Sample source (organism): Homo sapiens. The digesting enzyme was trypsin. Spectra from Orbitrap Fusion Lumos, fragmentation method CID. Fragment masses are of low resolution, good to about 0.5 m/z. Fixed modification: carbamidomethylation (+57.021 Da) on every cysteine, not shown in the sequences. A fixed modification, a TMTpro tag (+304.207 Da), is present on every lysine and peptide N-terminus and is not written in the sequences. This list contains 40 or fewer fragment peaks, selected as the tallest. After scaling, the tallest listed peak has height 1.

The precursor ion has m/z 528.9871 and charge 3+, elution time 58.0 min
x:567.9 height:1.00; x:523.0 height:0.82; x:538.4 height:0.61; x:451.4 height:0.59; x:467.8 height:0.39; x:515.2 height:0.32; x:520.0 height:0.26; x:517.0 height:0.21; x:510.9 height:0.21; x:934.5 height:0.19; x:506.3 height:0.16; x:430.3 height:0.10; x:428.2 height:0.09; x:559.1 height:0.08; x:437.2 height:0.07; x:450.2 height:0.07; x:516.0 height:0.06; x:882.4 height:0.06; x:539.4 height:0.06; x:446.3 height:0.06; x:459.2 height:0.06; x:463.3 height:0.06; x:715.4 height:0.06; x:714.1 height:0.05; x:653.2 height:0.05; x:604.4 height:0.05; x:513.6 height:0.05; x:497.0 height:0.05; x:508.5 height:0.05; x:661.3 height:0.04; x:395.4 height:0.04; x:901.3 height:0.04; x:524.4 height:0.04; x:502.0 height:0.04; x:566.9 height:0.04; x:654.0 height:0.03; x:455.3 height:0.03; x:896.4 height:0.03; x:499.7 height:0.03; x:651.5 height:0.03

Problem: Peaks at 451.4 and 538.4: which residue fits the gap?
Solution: The match is serine (S): gap 87.0, residue mass 87.0.

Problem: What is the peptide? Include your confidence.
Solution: SLVGSEGLSK (0.99)

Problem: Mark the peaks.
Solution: 451.4 -> y1, 538.4 -> y2, 651.5 -> y3, 604.4 -> b3, 934.5 -> b7, 467.8 -> b7(2+), 524.4 -> b8(2+), 567.9 -> b9(2+), 430.3 -> b6-H2O(2+), 515.2 -> b8-H2O(2+), 559.1 -> b9-H2O(2+), 523.0 -> precursor-H2O(3+), 539.4 -> y2 iso1